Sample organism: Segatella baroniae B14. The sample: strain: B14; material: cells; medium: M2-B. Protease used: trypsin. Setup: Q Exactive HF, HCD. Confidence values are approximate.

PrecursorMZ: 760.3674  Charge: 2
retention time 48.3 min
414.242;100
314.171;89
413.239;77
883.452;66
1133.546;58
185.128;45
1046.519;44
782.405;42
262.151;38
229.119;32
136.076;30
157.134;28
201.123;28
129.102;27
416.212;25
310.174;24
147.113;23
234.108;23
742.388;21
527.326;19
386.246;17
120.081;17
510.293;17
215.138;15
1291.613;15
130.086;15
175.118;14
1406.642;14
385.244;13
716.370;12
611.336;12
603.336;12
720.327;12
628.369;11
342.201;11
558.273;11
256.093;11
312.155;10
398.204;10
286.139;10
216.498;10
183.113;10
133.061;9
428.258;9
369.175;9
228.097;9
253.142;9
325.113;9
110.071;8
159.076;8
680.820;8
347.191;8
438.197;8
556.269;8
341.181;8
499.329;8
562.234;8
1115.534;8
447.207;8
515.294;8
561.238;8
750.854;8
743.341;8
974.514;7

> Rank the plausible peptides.
1. LN(deam)GTSYTGNTSIYK - confident

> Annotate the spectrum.
129.102: y(1)-H2O+ | 130.086: y(1)-NH3+ | 136.076: immonium Y | 147.113: y(1)+ | 201.123: a(2)+ | 229.119: b(2)+ | 286.139: b(3)+ | 310.174: y(2)+ | 369.175: b(4)-H2O+ | 416.212: internal NTSI | 510.293: y(4)+ | 558.273: y(10)-H2O++ | 611.336: y(5)+ | 720.327: b(7)-H2O+ | 782.405: y(7)+ | 883.452: y(8)+ | 1046.519: y(9)+ | 1115.534: y(10)-H2O+ | 1133.546: y(10)+ | 1291.613: y(12)+ | 1406.642: y(13)+

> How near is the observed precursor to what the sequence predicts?
Against the calculated m/z of 760.3674, the error is 0.0 ppm.